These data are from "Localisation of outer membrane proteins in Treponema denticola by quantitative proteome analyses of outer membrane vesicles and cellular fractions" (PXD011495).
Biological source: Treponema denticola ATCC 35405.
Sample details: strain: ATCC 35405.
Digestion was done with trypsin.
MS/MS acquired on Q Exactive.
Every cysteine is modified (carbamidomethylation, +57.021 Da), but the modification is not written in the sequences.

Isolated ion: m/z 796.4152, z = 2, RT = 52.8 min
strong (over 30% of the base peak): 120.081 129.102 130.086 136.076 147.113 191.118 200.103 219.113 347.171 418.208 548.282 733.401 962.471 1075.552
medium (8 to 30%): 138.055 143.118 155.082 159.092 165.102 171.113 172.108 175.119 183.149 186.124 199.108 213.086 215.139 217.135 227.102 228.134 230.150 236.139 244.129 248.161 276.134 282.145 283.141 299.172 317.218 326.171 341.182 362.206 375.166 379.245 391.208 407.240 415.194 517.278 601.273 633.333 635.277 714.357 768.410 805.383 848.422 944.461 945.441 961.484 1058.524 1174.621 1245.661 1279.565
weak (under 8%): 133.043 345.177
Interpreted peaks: 120.081 [immonium F], 129.102 [y1-H2O], 130.086 [y1-NH3], 143.118 [internal AV-CO], 147.113 [y1], 159.092 [immonium W], 171.113 [internal AV], 172.108 [internal QA-CO], 186.124 [internal GK], 191.118 [a2], 200.103 [internal QA], 219.113 [b2], 228.134 [internal LN], 230.150 [y2-H2O], 248.161 [y2], 276.134 [internal FQ], 299.172 [internal QAV], 345.177 [y3-NH3], 347.171 [b3], 362.206 [y3], 415.194 [internal NDGK], 418.208 [b4], 517.278 [b5], 548.282 [y4], 714.357 [b13-H2O^2+], 733.401 [y6], 848.422 [y7], 944.461 [y8-H2O], 945.441 [y8-NH3], 962.471 [y8], 1058.524 [y9-NH3], 1075.552 [y9], 1174.621 [y10], 1245.661 [y11]
Proposed peptides: {"AFQAVLNDGKWNTK": 0.99}
Elemental formula: C72H110N20O21
Bonds covered: 11 of 13
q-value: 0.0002
Source protein: Flagellar assembly factor FliW (fliW, Q73K68)
Protein positions: 121-134
Stretches of unproven order: A1-F2, G9-K10